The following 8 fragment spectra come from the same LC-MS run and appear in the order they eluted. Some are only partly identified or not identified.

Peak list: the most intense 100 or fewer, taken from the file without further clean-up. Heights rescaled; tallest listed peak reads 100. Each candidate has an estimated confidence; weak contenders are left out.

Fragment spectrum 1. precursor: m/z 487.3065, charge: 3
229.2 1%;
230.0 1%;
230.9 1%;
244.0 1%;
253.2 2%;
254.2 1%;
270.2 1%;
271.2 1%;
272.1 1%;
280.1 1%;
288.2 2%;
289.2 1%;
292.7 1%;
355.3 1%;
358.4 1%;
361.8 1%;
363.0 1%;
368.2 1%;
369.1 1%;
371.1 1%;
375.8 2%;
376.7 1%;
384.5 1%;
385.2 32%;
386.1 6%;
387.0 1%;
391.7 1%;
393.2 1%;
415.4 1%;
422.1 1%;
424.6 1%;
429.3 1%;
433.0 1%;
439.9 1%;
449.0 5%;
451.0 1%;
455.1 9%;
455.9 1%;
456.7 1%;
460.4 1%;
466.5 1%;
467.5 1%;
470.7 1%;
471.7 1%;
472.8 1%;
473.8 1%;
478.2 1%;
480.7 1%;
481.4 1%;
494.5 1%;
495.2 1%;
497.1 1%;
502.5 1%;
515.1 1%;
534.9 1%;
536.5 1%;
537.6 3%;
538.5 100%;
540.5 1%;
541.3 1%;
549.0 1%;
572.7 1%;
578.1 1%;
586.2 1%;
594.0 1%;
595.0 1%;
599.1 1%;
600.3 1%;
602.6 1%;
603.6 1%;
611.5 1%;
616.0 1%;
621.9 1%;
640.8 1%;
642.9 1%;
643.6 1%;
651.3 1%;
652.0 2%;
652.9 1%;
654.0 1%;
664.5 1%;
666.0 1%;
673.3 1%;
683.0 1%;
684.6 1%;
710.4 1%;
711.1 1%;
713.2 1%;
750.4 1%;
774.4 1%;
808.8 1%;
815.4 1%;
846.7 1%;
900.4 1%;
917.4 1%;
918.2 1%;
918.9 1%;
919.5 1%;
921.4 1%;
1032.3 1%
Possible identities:
1) [+229.1629]-RLVERGLLPR with a sodium ion in place of a proton (+21.982 Da) (unlocalised)	40%
Peaks accounted for:
y_7+++ 288.2
y_3+ 385.2
y_9++ 537.6

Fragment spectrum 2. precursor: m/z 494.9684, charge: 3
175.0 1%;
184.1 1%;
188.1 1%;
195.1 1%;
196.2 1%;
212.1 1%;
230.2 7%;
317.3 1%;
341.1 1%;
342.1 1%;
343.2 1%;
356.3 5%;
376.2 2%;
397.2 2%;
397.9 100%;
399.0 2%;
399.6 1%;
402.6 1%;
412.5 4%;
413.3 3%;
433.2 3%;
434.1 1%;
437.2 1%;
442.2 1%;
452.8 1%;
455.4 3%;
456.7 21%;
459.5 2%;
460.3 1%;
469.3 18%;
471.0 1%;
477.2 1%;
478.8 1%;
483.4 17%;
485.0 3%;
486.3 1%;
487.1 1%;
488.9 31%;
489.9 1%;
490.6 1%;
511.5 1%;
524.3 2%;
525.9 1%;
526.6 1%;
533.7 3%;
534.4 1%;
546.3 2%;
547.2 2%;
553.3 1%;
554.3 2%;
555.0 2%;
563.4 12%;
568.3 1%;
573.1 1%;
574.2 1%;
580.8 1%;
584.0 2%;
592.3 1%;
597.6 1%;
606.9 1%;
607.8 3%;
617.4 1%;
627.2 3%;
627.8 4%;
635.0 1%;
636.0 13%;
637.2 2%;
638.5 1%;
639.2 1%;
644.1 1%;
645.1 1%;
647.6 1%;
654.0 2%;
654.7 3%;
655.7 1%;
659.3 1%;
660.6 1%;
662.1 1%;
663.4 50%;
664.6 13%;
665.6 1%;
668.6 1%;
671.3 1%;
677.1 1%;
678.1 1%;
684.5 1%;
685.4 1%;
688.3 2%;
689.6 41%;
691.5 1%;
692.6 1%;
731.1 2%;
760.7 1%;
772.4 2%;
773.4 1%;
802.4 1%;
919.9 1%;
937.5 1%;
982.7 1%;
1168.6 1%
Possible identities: unassigned

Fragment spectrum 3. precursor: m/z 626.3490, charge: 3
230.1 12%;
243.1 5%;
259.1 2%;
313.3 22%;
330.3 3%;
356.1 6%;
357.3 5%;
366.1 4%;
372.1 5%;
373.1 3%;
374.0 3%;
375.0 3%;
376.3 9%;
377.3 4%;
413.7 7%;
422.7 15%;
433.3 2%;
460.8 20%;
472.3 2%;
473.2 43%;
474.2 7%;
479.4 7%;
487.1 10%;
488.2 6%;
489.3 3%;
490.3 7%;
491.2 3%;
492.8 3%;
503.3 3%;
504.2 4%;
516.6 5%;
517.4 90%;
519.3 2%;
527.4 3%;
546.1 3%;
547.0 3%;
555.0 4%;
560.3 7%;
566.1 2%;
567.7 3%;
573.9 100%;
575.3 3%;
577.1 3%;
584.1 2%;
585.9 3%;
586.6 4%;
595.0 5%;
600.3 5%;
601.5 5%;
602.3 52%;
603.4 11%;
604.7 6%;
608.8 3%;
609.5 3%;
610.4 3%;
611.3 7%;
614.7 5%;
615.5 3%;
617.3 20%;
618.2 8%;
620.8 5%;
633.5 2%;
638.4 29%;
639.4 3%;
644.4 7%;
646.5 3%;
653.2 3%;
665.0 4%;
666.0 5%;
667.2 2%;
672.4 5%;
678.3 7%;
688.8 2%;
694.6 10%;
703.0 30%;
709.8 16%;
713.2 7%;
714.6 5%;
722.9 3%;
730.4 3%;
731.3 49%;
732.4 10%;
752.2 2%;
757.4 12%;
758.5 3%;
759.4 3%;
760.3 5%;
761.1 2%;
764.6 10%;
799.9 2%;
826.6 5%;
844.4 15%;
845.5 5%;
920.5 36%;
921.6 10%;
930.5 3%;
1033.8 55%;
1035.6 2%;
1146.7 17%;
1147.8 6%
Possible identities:
1) [+229.1629]-EGEVLYIIEED[-18.0106]K[+229.1629]	90%
Protein: Formin-binding protein 1-like (FNBP1L, Q5T0N5)
Stretches of unproven order: E1-V4
Peaks accounted for:
y_1+ 376.3
y_5++ 422.7
b_6++ 460.8
y_2+ 473.2
y_2+ isotope 474.2
b_7++ 517.4
b_8++ 573.9
y_3+ 602.3
y_3+ isotope 603.4
y_8++ 617.3
b_9++ 638.4
b_4+ 644.4
b_10++ 703.0
y_4+ 731.3
y_4+ isotope 732.4
b_5+ 757.4
b_5+ isotope 758.5
y_5+ 844.4
y_5+ isotope 845.5
b_6+ 920.5
b_6+ isotope 921.6
b_8+ 1146.7
b_8+ isotope 1147.8

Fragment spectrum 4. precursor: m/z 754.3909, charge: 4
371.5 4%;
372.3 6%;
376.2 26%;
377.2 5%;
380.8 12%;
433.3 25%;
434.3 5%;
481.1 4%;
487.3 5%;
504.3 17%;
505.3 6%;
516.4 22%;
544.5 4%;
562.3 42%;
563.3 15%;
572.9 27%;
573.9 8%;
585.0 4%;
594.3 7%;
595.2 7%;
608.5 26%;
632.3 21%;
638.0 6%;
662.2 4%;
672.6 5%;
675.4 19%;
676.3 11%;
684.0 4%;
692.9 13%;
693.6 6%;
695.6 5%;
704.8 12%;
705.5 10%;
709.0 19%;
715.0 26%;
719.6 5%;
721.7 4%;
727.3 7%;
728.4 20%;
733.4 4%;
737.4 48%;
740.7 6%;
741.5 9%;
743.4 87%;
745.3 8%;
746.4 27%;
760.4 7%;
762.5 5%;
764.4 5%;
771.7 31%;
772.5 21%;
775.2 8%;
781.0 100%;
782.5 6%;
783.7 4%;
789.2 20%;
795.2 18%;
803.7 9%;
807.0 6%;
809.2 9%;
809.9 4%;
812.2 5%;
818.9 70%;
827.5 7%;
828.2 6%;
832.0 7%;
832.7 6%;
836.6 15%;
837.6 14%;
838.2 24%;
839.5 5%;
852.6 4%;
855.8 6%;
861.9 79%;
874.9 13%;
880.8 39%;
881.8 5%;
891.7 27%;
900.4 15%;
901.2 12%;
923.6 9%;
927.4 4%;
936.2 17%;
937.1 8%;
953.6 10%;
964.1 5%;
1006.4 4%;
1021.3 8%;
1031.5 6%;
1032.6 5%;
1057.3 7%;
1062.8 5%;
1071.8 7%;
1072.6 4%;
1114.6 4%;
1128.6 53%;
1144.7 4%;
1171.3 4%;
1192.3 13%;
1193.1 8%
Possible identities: no peptide assigned

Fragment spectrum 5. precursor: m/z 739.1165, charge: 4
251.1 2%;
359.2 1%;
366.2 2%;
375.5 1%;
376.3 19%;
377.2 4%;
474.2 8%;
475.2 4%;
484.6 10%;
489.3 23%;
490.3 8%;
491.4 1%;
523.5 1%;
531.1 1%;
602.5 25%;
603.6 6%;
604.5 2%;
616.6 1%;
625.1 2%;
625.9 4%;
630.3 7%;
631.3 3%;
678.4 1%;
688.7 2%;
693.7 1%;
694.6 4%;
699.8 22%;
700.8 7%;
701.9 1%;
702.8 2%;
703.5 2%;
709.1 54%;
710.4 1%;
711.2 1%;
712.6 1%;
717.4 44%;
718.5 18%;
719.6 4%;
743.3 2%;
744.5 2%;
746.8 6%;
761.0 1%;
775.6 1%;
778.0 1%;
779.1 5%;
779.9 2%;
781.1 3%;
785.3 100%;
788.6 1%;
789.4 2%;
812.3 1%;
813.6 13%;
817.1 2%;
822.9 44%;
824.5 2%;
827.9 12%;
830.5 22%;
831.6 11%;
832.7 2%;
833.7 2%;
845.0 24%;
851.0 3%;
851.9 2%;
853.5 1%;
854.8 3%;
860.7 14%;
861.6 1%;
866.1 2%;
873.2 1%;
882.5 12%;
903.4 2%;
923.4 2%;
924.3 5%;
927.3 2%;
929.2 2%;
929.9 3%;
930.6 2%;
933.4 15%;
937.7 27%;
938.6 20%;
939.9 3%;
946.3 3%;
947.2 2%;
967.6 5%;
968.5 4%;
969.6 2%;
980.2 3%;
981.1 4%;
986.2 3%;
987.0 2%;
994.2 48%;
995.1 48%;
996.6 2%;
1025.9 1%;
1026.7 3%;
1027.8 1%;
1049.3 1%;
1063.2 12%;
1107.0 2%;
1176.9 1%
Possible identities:
1) [+229.1629]-EDGVLC[+57.0215]C[+57.0215]QGEC[+57.0215]QWLHLDLIK[+229.1629] with a sodium ion in place of a proton (+21.982 Da); the site is not settled	90%
Protein: Spermidine synthase (SRM, P19623)
Peaks accounted for:
y_1+ 376.3
y_1+ isotope 377.2
b_2+ 474.2
y_6++ 484.6
y_2+ 489.3
y_2+ isotope 490.3
y_3+ 602.5
y_3+ isotope 603.6
b_4+ 630.3
b_4+ isotope 631.3
y_4+ 717.4
y_4+ isotope 718.5
b_5+ 743.3
y_5+ 830.5
y_5+ isotope 831.6
b_6+ 903.4
b_13++ or y_13-NH3++ 937.7
y_6+ 967.6
y_6+ isotope 968.5
b_14++ 994.2

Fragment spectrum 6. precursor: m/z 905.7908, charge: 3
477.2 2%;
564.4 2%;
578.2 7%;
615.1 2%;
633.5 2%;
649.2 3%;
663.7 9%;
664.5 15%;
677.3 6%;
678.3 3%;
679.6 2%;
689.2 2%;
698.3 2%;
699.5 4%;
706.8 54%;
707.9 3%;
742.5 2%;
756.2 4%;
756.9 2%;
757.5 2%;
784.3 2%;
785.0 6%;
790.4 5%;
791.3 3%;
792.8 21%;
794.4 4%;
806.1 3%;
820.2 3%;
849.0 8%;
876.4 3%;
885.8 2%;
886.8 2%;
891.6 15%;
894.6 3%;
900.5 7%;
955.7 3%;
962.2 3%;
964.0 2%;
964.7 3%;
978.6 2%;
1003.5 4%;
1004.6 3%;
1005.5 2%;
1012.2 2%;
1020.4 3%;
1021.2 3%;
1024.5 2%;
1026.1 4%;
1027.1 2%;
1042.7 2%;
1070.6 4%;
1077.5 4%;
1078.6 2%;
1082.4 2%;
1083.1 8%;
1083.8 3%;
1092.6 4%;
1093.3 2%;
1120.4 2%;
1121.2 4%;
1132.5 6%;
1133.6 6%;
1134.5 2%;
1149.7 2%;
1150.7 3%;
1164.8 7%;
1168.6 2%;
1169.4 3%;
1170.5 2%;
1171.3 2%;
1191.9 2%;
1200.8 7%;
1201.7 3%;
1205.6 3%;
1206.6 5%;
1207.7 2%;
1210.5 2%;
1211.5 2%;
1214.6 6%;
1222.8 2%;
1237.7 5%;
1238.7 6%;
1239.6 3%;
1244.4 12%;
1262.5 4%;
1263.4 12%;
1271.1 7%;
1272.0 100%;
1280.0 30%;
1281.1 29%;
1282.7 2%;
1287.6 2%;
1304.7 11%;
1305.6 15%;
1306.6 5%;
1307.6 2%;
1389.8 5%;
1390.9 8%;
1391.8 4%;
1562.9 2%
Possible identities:
1) [+229.1629]-SC[+57.0215]TVLNVEGDALGAGLLQNYVDR with a sodium ion in place of a proton (+21.982 Da) (unlocalised)	40%
Peaks accounted for:
b_2+ 477.2
b_3+ 578.2
b_10++ 663.7
b_4+ 677.3
b_4+ isotope 678.3
b_5+ 790.4
b_5+ isotope 791.3
y_15++ 792.8
y_6+ 794.4
y_9+ 1077.5
y_9+ isotope 1078.6
b_8+ 1132.5
y_11+ 1205.6
b_22++ 1271.1
y_13+ 1389.8

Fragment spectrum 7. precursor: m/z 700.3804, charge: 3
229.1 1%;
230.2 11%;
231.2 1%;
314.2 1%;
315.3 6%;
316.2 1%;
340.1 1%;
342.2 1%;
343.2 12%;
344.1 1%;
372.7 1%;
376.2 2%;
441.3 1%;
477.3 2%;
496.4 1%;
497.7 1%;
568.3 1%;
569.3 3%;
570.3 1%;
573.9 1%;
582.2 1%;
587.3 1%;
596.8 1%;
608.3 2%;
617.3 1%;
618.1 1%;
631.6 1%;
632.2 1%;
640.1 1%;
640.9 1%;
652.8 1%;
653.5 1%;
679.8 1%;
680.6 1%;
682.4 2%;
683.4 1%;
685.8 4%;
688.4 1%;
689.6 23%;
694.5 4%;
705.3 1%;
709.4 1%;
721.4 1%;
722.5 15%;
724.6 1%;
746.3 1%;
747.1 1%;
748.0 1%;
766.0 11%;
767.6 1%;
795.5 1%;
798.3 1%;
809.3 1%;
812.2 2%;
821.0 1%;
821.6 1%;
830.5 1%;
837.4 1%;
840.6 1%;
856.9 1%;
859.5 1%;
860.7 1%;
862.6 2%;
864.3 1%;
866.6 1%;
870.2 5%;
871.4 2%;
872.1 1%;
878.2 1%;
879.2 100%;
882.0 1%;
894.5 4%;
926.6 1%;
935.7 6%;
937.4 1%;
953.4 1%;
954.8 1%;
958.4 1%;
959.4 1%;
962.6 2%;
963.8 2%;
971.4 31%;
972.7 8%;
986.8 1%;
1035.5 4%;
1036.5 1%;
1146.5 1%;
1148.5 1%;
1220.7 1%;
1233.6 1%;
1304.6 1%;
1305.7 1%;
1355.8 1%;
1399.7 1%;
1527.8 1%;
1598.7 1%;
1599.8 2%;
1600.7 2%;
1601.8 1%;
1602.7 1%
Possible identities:
1) [+229.1629]-IPELLASGMVDNMTK[+229.1629] plus a sodium ion in place of a proton (+21.982 Da), site not determined	90%
Protein: Leukocyte elastase inhibitor (SERPINB1, P30740)
Peaks accounted for:
y_2-H2O++ 230.2
a_1+ 315.3
b_1+ 343.2
b_3+ 569.3
b_3+ isotope 570.3
b_11++ 689.6
prec-H2O+++ 694.5
y_4+ 722.5
y_12++ 766.0
y_14++ 879.2

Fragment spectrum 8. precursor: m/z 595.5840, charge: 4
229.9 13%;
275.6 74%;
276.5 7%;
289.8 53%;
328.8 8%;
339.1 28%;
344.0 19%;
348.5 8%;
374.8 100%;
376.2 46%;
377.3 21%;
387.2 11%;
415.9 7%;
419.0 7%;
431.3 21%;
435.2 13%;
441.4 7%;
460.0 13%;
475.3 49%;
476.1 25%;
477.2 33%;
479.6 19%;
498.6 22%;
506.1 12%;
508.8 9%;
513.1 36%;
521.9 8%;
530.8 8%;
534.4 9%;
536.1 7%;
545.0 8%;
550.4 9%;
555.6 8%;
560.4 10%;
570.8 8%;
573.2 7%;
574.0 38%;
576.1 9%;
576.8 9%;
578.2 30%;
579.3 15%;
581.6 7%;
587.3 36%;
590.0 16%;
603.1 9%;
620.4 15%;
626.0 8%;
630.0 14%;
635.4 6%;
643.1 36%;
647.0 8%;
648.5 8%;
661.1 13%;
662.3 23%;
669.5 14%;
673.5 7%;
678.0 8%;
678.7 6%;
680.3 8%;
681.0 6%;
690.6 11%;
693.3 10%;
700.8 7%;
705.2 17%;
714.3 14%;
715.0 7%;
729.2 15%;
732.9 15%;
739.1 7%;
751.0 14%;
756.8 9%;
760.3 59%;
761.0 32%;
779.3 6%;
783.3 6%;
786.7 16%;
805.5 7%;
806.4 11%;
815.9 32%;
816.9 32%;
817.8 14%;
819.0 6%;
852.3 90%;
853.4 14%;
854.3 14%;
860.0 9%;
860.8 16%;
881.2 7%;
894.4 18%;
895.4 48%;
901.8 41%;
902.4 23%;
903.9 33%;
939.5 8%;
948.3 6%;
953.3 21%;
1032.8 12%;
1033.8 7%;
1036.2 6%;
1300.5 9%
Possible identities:
1) [+229.1629]-NPHVALYALEVMESVVK[+229.1629] + a sodium ion in place of a proton (+21.982 Da) (site open)	90%
Protein: Hepatocyte growth factor-regulated tyrosine kinase substrate (HGS, O14964)
Peaks accounted for:
b_3++ 289.8
b_4++ 339.1
b_1+ 344.0
b_5++ 374.8
y_1+ 376.2
b_6++ 431.3
b_2+ 441.4
y_2+ 475.3
b_7++ 513.1
y_7++ 521.9
a_3+ 550.4
b_3+ 578.2
y_9++ 643.1
b_10++ or y_10-H2O++ 669.5
y_10++ 678.7
y_11++ 760.3
y_13++ 852.3
b_13++ 860.0
b_14-H2O++ 894.4
y_14++ 901.8
b_14++ 903.9
b_15++ 953.3

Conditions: Organism: Homo sapiens. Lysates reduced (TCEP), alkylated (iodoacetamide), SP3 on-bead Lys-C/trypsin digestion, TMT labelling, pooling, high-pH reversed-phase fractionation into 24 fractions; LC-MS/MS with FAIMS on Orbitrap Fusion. The sample: material: cell line lysate. Digestion: trypsin. MS instrument: Orbitrap Fusion | fragmentation: CID. MS2 resolution: low (0.5 m/z tolerance).